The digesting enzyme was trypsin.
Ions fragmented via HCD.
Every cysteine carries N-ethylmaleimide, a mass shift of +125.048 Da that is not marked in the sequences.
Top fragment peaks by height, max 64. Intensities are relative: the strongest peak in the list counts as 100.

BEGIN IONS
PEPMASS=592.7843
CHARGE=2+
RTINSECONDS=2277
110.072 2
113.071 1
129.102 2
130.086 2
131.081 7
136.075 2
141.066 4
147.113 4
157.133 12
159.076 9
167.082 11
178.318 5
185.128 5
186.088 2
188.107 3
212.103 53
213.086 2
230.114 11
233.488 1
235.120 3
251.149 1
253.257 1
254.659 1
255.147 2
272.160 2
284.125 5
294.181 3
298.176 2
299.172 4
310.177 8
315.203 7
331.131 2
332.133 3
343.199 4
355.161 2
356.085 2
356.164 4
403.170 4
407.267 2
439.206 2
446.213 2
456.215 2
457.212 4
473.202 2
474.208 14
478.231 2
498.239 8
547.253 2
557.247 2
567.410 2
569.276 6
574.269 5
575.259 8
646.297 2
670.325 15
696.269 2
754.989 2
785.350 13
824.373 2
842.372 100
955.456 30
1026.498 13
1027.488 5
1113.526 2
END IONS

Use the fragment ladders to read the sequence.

The precursor at m/z 592.7843, charge 2+, has a neutral mass of 1183.554 Da.

The y-ion series, read from the C-terminus, with a start of 19.018 (water plus a proton):
y1 147.113: +128.095 = K
y2 310.177: +163.064 = Y
y4 498.239: +188.062 = a gap that fits G + M, or S + T (order open)
y5 569.276: +71.037 = A
y6 670.325: +101.049 = T
y7 785.350: +115.025 = D
y8 842.372: +57.022 = G
y9 955.456: +113.084 = L/I
y10 1026.498: +71.042 = A
y11 1113.526: +87.028 = S
What is left from the last y ion to MH+: 71.04 = A

b ladder (N-terminus first), start = proton (1.007):
b2 159.076: +158.069 = a gap that fits A + S, or G + T (order open)
b3 230.114: +71.038 = A
b4 343.199: +113.085 = L/I

That gives ASALGDTA{188.062}YK; these steps do not settle the rest. L stands for leucine or isoleucine, which have the same mass.

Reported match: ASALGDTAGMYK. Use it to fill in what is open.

GM weighs 188.062, for the gap of 188.062.
Its calculated mass is 1183.554 Da, and the precursor gives 1183.554.

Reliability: 0.99
Fragment ions: 129.10 = y1-H2O, 130.09 = y1-NH3, 131.08 = a2, 136.08 = imm. Y, 141.07 = b2-H2O, 147.11 = y1, 157.13 = int(AL-CO), 159.08 = b2, 185.13 = int(AL), 212.10 = b3-H2O, 230.11 = b3, 272.16 = int(SAL), 310.18 = y2, 315.20 = a4, 343.20 = b4, 478.23 = y9 2+, 498.24 = y4, 569.28 = y5, 670.33 = y6, 785.35 = y7, 842.37 = y8, 955.46 = y9, 1026.50 = y10, 1113.53 = y11